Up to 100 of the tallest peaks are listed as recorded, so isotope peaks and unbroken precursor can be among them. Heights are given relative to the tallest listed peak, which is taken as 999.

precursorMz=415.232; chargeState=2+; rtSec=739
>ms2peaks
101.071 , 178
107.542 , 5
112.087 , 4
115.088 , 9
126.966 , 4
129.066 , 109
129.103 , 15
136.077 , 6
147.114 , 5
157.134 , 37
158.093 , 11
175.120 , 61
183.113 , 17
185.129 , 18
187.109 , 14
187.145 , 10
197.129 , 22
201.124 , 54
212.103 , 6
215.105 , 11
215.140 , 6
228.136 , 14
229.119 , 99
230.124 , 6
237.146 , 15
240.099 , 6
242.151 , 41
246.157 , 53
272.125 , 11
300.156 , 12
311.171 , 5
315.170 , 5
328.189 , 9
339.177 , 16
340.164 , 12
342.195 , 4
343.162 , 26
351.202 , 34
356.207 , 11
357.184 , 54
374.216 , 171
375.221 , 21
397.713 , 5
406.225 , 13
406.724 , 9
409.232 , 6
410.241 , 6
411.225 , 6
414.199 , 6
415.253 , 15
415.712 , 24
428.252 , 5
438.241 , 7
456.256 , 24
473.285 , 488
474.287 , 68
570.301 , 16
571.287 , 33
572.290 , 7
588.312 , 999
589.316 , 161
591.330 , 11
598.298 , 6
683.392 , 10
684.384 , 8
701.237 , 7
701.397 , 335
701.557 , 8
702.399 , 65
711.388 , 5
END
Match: GALDVQAR
How sure: 99%
Modified residues: none
Elemental formula: C34H60N12O12
Calculated monoisotopic mass: 828.4454 Da
Matched intensity: 91%
Bonds covered: 6 of 7
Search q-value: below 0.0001
Protein: NADP-dependent malic enzyme-related protein (DVU_0414, Q72F04)
Taxon: Nitratidesulfovibrio vulgaris
Peak identities:
ion	m/z
y1+	175.120
y2+	246.157
y3+	374.216
y4+	473.285
y4++	237.146
y5+	588.312
y6+	701.397
y6++	351.202
b2+	129.066
b3+	242.151
y1-NH3+	158.093
y3-H2O+	356.207
y4-NH3+	456.256
y5-H2O+	570.301
y5-NH3+	571.287
y6-H2O+	683.392
y6-H2O++	342.195
b5-H2O+	438.241
a2+	101.071
precursor-H2O++	406.225
internal AL-CO	157.134
internal AL	185.129
internal DV-CO	187.109
internal LD-CO	201.124
internal DV	215.105
internal VQ	228.136
internal LD	229.119
internal ALD	300.156
internal LDV	328.189
internal DVQ	343.162
internal DVQA	414.199
imm R-NH3	112.087
internal LD isotope	230.124
y3+ isotope	375.221
precursor-H2O++ isotope	406.724
y4+ isotope	474.287
y5-NH3+ isotope	572.290
y5+ isotope	589.316
y6+ isotope	702.399

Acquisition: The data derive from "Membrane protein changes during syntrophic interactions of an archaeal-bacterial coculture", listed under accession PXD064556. Species in the dataset: Nitratidesulfovibrio vulgaris str. Hildenborough and Methanococcus maripaludis S2. Conditions of this sample: material: whole cells; medium: CCMA medium, anaerobic, 37 °C; time: stationary phase. Digestion: trypsin. Acquired on Orbitrap Exploris 480 with HCD.